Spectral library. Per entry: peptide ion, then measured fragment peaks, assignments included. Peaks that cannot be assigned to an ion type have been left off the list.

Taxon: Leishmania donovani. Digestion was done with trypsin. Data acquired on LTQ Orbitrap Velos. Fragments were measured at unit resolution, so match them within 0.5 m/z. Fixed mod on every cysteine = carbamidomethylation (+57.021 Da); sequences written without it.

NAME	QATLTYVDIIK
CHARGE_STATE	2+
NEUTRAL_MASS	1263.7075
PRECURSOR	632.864
242.09 : 15 <y2-H2O>; 260.08 : 15 <y2>; 373.22 : 26 <y3>;
396.17 : 37 <b4-H2O>; 488.29 : 42 <y4>; 498.23 : 26 <b5-NH3>;
569.30 : 14 <y5-H2O or y10 2+>; 587.36 : 71 <y5>; 660.39 : 82 <b6-H2O>;
750.33 : 100 <y6>; 851.48 : 64 <y7>; 874.49 : 40 <b8-H2O>;
964.63 : 17 <y8>; 987.56 : 29 <b9-H2O>; 1047.58 : 12 <y9-H2O>;
1065.63 : 23 <y9>; 1100.64 : 16 <b10-H2O>; 1118.72 : 12 <b10 or y10-H2O>
How sure: 0.99

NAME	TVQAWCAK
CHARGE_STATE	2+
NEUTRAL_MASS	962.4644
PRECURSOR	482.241
173.04 : 47 <a2>; 201.10 : 25 <b2>; 218.14 : 15 <y2>;
329.25 : 12 <b3>; 378.18 : 7 <y3>; 383.23 : 14 <b4-NH3>;
400.22 : 25 <b4>; 564.29 : 17 <y4>; 586.34 : 8 <b5>;
718.31 : 8 <a6>; 746.34 : 10 <b6>; 763.38 : 100 <y6>
How sure: 0.99